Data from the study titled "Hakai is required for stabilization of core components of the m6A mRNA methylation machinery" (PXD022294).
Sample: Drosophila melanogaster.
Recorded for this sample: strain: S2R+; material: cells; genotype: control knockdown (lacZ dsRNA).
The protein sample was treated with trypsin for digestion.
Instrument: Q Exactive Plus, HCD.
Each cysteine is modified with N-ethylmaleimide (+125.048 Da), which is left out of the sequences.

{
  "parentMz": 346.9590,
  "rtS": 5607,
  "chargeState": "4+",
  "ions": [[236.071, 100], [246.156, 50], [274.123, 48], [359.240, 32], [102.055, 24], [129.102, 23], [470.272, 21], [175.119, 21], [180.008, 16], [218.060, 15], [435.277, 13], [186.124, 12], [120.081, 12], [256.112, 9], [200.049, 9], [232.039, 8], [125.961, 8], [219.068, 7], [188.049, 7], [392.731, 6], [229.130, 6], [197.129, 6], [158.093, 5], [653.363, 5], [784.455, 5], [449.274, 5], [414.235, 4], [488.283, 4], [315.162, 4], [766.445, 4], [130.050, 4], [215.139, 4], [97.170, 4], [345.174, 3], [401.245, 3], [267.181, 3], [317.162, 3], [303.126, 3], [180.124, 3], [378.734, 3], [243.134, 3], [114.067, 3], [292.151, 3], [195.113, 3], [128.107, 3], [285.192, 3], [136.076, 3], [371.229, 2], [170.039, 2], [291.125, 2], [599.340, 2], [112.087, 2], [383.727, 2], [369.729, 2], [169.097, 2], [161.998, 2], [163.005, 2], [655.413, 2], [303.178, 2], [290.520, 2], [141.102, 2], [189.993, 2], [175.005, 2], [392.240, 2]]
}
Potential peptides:
* GKVEKLEIELAR - 0.99
Modified residues: none | Elemental formula: C61H109N17O19 | Intensity explained: 38% | Cleavages seen: 9 of 11 | Observed mass: 1383.807 Da
Fragment annotation:
m/z 175.119: y1
m/z 246.156: y2
m/z 359.240: y3
m/z 180.124: y3(2+)
m/z 488.283: y4
m/z 186.124: b2
m/z 285.192: b3
m/z 414.235: b4
m/z 655.413: b6
m/z 784.455: b7
m/z 392.731: b7(2+)
m/z 449.274: b8(2+)
m/z 158.093: y1-NH3
m/z 229.130: y2-NH3
m/z 470.272: y4-H2O
m/z 169.097: b2-NH3
m/z 267.181: b3-H2O
m/z 766.445: b7-H2O
m/z 383.727: b7-H2O(2+)
m/z 371.229: int. EKL
m/z 102.055: immonium E
m/z 112.087: immonium R-NH3